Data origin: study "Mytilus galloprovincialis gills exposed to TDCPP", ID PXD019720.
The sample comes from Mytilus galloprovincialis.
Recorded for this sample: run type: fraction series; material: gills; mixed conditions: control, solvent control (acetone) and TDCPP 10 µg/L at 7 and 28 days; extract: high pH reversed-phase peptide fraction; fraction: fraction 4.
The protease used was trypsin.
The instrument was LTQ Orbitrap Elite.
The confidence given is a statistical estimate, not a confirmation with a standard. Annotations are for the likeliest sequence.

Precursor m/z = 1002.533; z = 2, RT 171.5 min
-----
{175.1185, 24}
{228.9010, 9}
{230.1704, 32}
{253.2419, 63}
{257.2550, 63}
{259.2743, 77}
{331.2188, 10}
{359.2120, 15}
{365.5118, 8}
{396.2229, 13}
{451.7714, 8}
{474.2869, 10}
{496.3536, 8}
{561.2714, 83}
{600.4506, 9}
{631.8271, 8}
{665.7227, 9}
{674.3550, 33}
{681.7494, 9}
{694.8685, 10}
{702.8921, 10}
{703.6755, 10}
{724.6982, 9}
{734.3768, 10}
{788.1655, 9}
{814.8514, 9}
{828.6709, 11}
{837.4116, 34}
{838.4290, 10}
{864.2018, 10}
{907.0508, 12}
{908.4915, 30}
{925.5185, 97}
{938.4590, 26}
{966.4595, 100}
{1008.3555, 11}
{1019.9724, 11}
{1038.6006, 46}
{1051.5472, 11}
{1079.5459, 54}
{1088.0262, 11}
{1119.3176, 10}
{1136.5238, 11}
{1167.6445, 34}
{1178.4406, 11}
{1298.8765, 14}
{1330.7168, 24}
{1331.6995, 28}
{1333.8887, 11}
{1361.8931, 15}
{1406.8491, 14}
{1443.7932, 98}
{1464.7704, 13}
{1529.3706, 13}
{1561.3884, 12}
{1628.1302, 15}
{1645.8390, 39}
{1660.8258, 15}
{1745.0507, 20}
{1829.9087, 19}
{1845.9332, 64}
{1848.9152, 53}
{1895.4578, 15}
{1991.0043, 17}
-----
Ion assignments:
175.12: y1 +R
925.52: y9
1038.60: y10 +L
1167.64: y11 +E
1330.72: y12 +Y
1443.79: y13 +L
359.21: b1 +[TMT6plex]-E
561.27: b3 +SD
674.36: b4 +L
837.41: b5 +Y
966.46: b6 +E
1079.55: b7 +L
908.49: y9-17
331.22: a1
938.46: a6
1051.55: a7
396.22: int(LPGQ)
230.17: cleaved tag
Rank 1: [TMT6plex]-ESDLYELPGQLGNALR, probability 0.99
PTMs: a TMT 6/10/11-plex tag on the N-terminus
Elemental formula: C85[13C]4H143N22[15N]O29
Intensity explained: 48%
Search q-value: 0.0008
Protein: Collagen, type VI, alpha (MGAL_10B022863, A0A8B6H779)
Taxon: Mytilus galloprovincialis
Observed mass: 2003.051 Da